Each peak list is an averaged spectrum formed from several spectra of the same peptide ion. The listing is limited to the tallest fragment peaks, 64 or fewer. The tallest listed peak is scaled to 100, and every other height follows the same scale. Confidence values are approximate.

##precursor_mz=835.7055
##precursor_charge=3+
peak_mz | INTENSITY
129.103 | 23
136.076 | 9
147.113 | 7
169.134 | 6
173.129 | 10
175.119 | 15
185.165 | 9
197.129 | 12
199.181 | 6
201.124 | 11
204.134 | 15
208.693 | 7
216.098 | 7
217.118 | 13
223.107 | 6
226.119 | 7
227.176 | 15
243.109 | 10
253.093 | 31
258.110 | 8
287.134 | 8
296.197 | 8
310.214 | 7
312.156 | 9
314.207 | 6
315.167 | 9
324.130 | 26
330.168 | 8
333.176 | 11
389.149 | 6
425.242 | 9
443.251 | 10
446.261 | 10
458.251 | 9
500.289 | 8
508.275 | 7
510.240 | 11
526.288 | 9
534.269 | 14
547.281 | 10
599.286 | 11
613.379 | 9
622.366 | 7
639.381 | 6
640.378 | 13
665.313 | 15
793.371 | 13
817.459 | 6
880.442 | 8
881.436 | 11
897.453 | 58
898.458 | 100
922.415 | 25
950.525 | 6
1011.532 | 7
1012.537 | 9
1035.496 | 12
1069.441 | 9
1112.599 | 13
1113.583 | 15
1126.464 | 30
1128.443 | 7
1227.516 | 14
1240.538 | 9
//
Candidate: DHAPLMQEINQTGGYN[Methylthio]DEIEGK, 0.99
Modified residues: methylthio (MMTS) blocking on N16
Intensity explained: 30%
Bonds covered: 11 of 21
Order not fixed by the main ion series: D1-H2, P4-L5, N10-E18
Assigned peaks: 129.103 y1-H2O, 136.076 imm. Y, 147.113 y1, 204.134 y2, 216.098 internal-TGG, 253.093 b2, 287.134 internal-QTG, 315.167 y3-H2O, 324.130 b3, 333.176 y3, 389.149 internal-MQE, 446.261 y4, 534.269 b5, 599.286 internal-PLMQE, 665.313 b6, 793.371 b7, 922.415 b8, 1035.496 b9

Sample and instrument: Organism(s): Escherichia coli. Fragmentation was done with HCD.